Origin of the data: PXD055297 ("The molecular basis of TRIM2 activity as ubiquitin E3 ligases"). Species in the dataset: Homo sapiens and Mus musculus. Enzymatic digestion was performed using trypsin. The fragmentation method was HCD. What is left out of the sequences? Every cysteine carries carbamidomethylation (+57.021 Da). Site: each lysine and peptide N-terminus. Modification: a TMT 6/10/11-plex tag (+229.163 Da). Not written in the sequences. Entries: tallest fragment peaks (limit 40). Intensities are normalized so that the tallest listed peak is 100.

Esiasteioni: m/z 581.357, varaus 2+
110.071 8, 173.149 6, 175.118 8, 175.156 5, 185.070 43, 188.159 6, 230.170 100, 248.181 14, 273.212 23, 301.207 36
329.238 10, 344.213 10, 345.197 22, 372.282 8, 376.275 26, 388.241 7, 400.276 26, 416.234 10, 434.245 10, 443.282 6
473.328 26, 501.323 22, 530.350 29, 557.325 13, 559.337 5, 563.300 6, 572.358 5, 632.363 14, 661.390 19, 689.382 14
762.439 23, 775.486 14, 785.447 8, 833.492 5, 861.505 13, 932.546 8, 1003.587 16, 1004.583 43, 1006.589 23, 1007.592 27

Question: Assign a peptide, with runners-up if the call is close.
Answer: AVTMGPK
P(correct): 99%
Runners-up: n/a

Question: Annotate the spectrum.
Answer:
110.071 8 ?, 173.149 6 ?, 175.118 8 ?, 175.156 5 ?, 185.070 43 ?, 188.159 6 ?, 230.170 100 tag ion, 248.181 14 ?, 273.212 23 a1+, 301.207 36 b1+
329.238 10 ?, 344.213 10 ?, 345.197 22 ?, 372.282 8 a2+, 376.275 26 y1+, 388.241 7 ?, 400.276 26 b2+, 416.234 10 ?, 434.245 10 ?, 443.282 6 ?
473.328 26 y2+, 501.323 22 b3+, 530.350 29 y3+, 557.325 13 ?, 559.337 5 ?, 563.300 6 ?, 572.358 5 ?, 632.363 14 b4+, 661.390 19 y4+, 689.382 14 b5+
762.439 23 y5+, 775.486 14 ?, 785.447 8 ?, 833.492 5 ?, 861.505 13 y6+, 932.546 8 ?, 1003.587 16 ?, 1004.583 43 ?, 1006.589 23 ?, 1007.592 27 ?